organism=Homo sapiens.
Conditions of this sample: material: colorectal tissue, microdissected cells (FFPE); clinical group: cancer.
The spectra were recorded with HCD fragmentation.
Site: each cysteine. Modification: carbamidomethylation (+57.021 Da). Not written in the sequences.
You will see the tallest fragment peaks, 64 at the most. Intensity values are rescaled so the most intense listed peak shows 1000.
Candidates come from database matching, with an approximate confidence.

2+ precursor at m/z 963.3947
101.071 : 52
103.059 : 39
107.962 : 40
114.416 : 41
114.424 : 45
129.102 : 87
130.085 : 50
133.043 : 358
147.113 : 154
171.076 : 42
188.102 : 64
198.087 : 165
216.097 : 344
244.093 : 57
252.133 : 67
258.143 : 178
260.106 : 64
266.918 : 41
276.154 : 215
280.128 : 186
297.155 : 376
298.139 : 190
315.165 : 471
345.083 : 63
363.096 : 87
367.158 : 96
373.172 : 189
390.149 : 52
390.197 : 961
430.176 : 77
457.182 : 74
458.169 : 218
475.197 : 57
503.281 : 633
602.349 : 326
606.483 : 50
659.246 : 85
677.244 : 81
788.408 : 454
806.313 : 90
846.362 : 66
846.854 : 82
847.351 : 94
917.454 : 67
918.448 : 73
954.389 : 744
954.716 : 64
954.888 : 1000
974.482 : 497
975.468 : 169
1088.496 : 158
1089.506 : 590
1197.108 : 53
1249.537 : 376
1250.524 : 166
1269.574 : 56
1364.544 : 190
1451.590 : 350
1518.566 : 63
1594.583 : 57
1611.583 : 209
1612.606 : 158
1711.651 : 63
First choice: QSVCSDCN(deam)GEGEVINEK 99%
Molecular formula: C74H120N22O34S2 | Mass error: -1.6 ppm | Cleavages seen: 14 of 16 | Protein's organism: Homo sapiens
Matched peaks:
147.11 → y1
276.15 → y2
390.20 → y3
503.28 → y4
602.35 → y5
788.41 → y7
917.45 → y8
974.48 → y9
1089.51 → y10
1249.54 → y11
1364.54 → y12
1451.59 → y13
806.31 → y14++
216.10 → b2
315.17 → b3
475.20 → b4
129.10 → y1-H2O
130.09 → y1-NH3
258.14 → y2-H2O
373.17 → y3-NH3
1594.58 → y14-NH3
198.09 → b2-H2O
297.16 → b3-H2O
298.14 → b3-NH3
457.18 → b4-H2O
458.17 → b4-NH3
659.25 → b6-H2O
1518.57 → b14-H2O
101.07 → a1
188.10 → a2
954.39 → prec-H2O++
954.89 → prec-NH3++
244.09 → int(NE)
260.11 → int(VC)
345.08 → int(CSD-H2O)
363.10 → int(CSD)
133.04 → immonium C(cam)